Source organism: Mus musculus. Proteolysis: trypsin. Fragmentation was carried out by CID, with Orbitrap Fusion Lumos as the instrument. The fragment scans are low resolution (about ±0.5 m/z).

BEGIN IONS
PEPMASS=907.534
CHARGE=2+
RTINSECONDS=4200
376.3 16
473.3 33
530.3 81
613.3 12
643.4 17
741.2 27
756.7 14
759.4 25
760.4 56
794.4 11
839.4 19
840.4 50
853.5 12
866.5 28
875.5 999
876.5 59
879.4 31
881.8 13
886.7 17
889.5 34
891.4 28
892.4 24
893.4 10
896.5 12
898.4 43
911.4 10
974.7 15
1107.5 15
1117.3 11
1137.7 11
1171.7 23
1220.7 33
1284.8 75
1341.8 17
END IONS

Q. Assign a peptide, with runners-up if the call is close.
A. [TMT6plex]-PTGGAGAVAM[Oxidation]LIGPK[TMT6plex] 99%

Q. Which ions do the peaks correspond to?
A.
376.3	y1
473.3	y2
530.3	y3
643.4	y4
741.2	b7
840.4	b8
1171.7	b11
1284.8	b12
1341.8	b13

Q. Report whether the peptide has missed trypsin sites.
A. The peptide contains none.